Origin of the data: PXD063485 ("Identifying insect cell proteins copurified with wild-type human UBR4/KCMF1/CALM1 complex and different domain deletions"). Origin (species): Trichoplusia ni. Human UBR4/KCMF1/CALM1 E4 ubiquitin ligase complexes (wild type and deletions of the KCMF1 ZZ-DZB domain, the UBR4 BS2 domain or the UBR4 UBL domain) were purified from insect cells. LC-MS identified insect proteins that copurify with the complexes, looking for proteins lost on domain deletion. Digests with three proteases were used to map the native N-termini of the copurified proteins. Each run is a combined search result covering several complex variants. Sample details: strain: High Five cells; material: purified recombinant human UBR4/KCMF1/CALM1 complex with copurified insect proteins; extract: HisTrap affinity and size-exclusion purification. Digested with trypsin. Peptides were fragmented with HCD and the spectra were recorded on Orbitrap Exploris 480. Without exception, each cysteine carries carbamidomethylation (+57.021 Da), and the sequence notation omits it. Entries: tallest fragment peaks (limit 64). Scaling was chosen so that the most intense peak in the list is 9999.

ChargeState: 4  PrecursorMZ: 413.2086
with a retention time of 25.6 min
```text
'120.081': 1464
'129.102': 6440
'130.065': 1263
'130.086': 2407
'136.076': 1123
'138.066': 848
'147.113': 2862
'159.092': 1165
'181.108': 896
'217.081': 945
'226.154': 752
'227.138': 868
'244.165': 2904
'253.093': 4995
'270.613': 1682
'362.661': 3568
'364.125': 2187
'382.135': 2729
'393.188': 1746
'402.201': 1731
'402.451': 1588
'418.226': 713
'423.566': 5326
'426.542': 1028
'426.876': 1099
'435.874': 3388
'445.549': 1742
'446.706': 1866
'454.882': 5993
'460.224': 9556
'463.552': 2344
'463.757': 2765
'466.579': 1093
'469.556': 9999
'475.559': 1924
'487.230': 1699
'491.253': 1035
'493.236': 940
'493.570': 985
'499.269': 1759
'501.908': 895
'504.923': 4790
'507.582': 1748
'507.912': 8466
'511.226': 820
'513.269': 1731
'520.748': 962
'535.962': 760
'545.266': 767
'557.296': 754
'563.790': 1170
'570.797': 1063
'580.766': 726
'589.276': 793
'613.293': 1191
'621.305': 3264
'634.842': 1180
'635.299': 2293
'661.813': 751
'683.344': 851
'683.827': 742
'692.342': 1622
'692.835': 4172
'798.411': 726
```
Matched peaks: 147.113 y_1 +K, 244.165 y_2 +P, 463.757 y_8^2+, 634.842 y_10^2+ +WR, 423.566 y_10^3+, 466.579 y_11^3+ +E, 504.923 y_12^3+ +D, 253.093 b_2 +HD, 382.135 b_3 +E, 362.661 b_5^2+ +WR, 446.706 b_7^2+ +PA, 511.226 b_8^2+ +E, 589.276 b_9^2+ +R, 393.188 b_9^3+, 435.874 b_10^3+ +Q, 469.556 b_11^3+ +T, 501.908 b_12^3+ +P, 129.102 y_1-H2O, 130.086 y_1-NH3, 226.154 y_2-H2O, 227.138 y_2-NH3, 364.125 b_3-H2O, 580.766 b_9-NH3^2+, 683.344 internal-PAERQT, 159.092 W immonium
Potential peptides:
1) HDEWRPAERQTPK, 99%
Modified residues: none
Chemical formula: C71H108N24O22
Calculated mass: 1648.8070 Da
Precursor error: -1.0 ppm
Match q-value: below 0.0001
Source protein: Titin isoform X1 (LOC113495447, A0A7E5VNR1)
Protein's organism: Trichoplusia ni